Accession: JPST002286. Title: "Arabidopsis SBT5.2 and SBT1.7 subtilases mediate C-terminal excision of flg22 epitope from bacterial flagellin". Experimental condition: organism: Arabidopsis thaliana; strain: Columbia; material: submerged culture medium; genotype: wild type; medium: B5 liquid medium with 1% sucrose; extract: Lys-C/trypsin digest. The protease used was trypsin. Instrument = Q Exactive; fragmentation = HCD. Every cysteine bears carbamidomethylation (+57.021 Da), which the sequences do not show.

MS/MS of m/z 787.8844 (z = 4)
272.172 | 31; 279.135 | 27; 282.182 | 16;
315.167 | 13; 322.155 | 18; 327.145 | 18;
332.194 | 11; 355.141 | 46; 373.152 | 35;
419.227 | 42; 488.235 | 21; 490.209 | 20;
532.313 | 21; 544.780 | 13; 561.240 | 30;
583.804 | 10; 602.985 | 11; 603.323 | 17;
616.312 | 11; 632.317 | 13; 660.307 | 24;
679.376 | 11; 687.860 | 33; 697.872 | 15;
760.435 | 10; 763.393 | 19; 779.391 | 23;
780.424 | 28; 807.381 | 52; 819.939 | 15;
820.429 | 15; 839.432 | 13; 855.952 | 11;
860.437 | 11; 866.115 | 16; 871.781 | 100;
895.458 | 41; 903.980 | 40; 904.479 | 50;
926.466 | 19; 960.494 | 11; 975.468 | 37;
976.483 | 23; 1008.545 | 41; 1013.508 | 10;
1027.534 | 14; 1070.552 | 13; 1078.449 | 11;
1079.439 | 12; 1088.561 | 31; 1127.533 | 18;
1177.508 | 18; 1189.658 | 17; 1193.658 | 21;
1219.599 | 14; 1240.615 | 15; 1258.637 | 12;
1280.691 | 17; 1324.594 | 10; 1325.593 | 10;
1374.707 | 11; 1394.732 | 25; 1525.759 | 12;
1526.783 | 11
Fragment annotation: PAL internal at 282.182, y(3)-NH3 at 315.167, y(3) at 332.194, b(3)-H2O at 355.141, b(3) at 373.152, y(4) at 419.227, y(5) at 532.313, PPGHGD internal at 561.240, y(17)³⁺ at 602.985, y(17)³⁺ iso1 at 603.323, y(6) at 679.376, y(13)²⁺ at 697.872, y(14)²⁺ at 763.393, y(7) at 780.424, y(15)²⁺ at 819.939, y(24)³⁺ at 839.432, y(25)³⁺ at 871.781, y(8) at 895.458, y(17)²⁺ at 903.980, y(17)²⁺ iso1 at 904.479, y(9) at 1008.545, b(10)-H2O at 1078.449, b(21)²⁺ at 1127.533, b(11)-H2O at 1177.508, y(11) at 1193.658, y(24)²⁺ at 1258.637, y(12) at 1280.691, b(12)-H2O at 1324.594, b(12)-H2O iso1 at 1325.593, y(13) at 1394.732, y(14) at 1525.759
Best match: EGWYPPGHGDVFPALMNSGKLDTFLSQGK
Assignment confidence: 0.99
Modifications: none; Calculated mass: 3147.5124 Da; Intensity explained: 56%; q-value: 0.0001; Observed mass: 3147.508 Da